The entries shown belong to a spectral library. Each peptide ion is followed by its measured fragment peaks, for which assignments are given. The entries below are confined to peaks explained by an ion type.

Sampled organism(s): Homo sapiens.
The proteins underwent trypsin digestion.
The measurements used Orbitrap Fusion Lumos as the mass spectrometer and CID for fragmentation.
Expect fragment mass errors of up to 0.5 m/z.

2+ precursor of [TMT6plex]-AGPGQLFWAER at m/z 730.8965
273.23	12	a1
301.17	25	b1
330.23	4	a2
358.22	29	b2 or y3-17
375.25	6	y3
484.32	4	a4
512.30	7	b4
561.31	21	y4
640.43	41	b5
691.37	5	y5-17
708.38	32	y5
722.07	61	p-18(2+)
753.50	40	b6
821.50	18	y6
872.52	6	a7
900.57	76	b7
901.63	5	b7 M+1
949.56	7	y7
1006.60	9	y8
1058.64	6	a8
1085.61	4	y9-18
1086.64	38	b8
1103.64	60	y9
1104.64	10	y9 M+1
1143.70	6	y10-17
1157.68	27	b9
1160.64	100	y10
1161.64	5	y10 M+1
1258.69	5	a10
1286.76	72	b10
1287.66	5	b10 M+1
Estimated probability: 99%

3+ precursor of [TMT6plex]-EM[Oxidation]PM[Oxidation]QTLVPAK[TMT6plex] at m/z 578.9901
272.70	27	y3(2+)
322.29	8	y4(2+)
376.30	17	y1
439.98	13	b5(2+)
447.34	9	y2
481.32	25	b6-18(2+)
490.37	25	b6(2+)
537.72	79	b7-18(2+)
544.39	100	y3
545.38	12	y3 M+1
546.64	90	b7(2+)
567.22	12	y8(2+)
596.27	62	b8(2+)
615.56	3	y9(2+)
643.50	19	y4
644.63	4	y4 M+1
750.43	3	b4
878.52	2	b5
961.50	4	b6-18
979.48	3	b6
1092.53	7	b7
1191.63	15	b8
1192.66	2	b8 M+1
Estimated probability: 99%

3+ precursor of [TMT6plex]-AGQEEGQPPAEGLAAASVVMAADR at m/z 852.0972
290.15	6	y2
361.24	12	y3
432.23	30	y4
433.20	11	y4 M+1
563.34	32	y5
662.37	55	y6
690.99	5	b12(2+)
707.44	13	y15-18(2+)
747.73	31	b13(2+)
761.44	20	y7
783.19	43	b14(2+)
818.76	41	b15(2+)
888.78	19	b17-18(2+)
911.50	5	b7-18
919.55	23	y9
920.57	17	y9 M+1
929.57	100	b7
990.59	14	y10
996.89	54	b19(2+)
1061.68	16	y11
1097.92	12	b21(2+)
1194.57	4	b10
1231.72	3	y13
Estimated probability: 99%

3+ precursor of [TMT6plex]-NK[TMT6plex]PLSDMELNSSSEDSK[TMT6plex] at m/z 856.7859
351.37	6	b2(2+)
376.34	6	y1
463.38	43	y2
464.32	8	y2 M+1
557.64	100	b6(2+)
578.38	18	y3
579.33	8	y3 M+1
623.17	11	b7(2+)
687.76	87	b8(2+)
701.56	7	b2
702.53	3	b2 M+1
707.49	11	y4
708.50	5	y4 M+1
744.27	61	b9(2+)
794.47	26	y5
795.47	11	y5 M+1
801.39	73	b10(2+)
835.72	16	b11-18(2+)
844.89	22	b11(2+)
881.49	22	y6
882.55	13	y6 M+1
911.64	3	b4
931.97	9	b13(2+)
950.52	3	y7-18
968.53	23	y7
969.55	18	y7 M+1
996.45	19	b14(2+)
1053.53	12	b15(2+)
1064.56	3	y8-18
1065.58	7	y8-17
1066.62	3	y8-17 M+1
1082.57	26	y8
1083.58	16	y8 M+1
1113.74	9	b6
1114.78	3	b6 M+1
1195.64	9	y9
1324.70	3	y10
1373.80	6	b8
1374.82	5	b8 M+1
1438.75	4	y11-17
1439.67	3	y11-17 M+1
1455.74	10	y11
1486.79	3	b9
Estimated probability: 99%